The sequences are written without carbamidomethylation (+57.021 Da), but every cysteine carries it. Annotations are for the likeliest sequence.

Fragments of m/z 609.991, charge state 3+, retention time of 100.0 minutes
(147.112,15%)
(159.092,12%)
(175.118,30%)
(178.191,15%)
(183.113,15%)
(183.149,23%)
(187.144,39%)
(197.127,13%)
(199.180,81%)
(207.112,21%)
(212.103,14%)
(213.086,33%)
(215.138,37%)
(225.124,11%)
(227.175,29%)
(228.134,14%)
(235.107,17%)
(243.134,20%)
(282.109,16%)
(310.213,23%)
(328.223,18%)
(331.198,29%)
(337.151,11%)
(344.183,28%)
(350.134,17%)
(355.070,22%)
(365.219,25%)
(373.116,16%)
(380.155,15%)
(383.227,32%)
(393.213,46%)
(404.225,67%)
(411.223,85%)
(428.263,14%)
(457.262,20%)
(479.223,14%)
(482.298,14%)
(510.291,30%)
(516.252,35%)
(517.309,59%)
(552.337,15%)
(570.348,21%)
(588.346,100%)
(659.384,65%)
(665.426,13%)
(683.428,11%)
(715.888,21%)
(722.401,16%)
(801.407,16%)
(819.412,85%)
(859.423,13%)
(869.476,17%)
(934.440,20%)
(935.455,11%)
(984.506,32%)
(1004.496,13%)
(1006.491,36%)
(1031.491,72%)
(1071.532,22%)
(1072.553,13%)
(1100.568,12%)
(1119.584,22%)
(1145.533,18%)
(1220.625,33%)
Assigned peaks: y1 +R (175.118), y3 +TQ (404.225), y4 +I (517.309), y5 +A (588.346), y6 +A (659.384), y7 +C (819.412), y8 +D (934.440), y9 +P (1031.491), y9^2+ (516.252), y10 +N (1145.533), y14^2+ (801.407), b2 +LI (227.175), b3 +T (328.223), b5 +IE (570.348), b6 +I (683.428), b3-H2O (310.213), b5-H2O (552.337), b6-H2O (665.426), a2 (199.180), internal IT-CO (187.144), internal IT-H2O (197.127), internal NP (212.103), internal PD (213.086), internal IT (215.138), internal IE-H2O (225.124), internal IN (228.134), internal IE (243.134), internal TIE (344.183), internal PDC (373.116), internal ITIE (457.262)
What it could be:
#1 LITIEINPDCAAITQR (0.99)
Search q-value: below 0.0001 | Source protein: Catechol O-methyltransferase (COMT, P21964) | Species: Homo sapiens | Observed mass: 1826.951 Da | Residues the ladder does not order: I4-E5, T14-Q15
Likely also present: FSDFLGLYEK, charge 2, m/z 609.80; its peaks: y1 (147.112), b2 (235.107), b3 (350.134), y7 (869.476), y8 (984.506), y9 (1071.532)

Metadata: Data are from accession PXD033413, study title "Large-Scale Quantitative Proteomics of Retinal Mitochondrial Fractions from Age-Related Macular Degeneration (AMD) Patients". Material from Homo sapiens was analysed. The sample: material: retinal pigment epithelium, organelle-enriched fraction; clinical group: early AMD (Minnesota Grading System stage 2). Proteins were subjected to digestion with trypsin. These spectra were measured on Orbitrap Fusion Lumos.